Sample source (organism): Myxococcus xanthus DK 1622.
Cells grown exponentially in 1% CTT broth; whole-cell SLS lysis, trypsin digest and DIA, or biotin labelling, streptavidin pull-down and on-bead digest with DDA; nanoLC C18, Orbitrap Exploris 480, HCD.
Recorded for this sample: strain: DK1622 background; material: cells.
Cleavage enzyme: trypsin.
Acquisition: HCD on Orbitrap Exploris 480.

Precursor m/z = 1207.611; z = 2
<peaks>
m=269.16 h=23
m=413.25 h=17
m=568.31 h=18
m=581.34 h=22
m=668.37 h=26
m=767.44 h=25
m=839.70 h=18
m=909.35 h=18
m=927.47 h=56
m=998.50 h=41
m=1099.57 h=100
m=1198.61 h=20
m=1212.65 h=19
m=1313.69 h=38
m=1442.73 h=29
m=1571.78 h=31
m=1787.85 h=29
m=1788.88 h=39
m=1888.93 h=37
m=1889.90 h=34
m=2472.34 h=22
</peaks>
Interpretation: LLGELTSEEETITAC[+57.0215]VSALQHL
Estimated confidence: confident, 99%
Competing matches: -
Elemental formula: C103H172N26O38S; Share of listed intensity explained: 78%; Bonds covered: 14 of 21; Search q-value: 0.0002; Protein: Conserved domain protein (MXAN_3291, Q1D783); Residues: 106-127; Cleavage: one end was not made by the enzyme; Order not shown by the fragments: L1-E4, S7-E8, A18-Q20, H21-L22
Peak assignments: 1099.57 y10; 927.47 y8; 998.50 y9; 1313.69 y12; 1888.93 y17; 1571.78 y14; 1787.85 y16; 1442.73 y13; 668.37 y6; 767.44 y7; 269.16 y2; 581.34 y5; 1198.61 precursor-H2O^2+; 1212.65 y11; 413.25 b4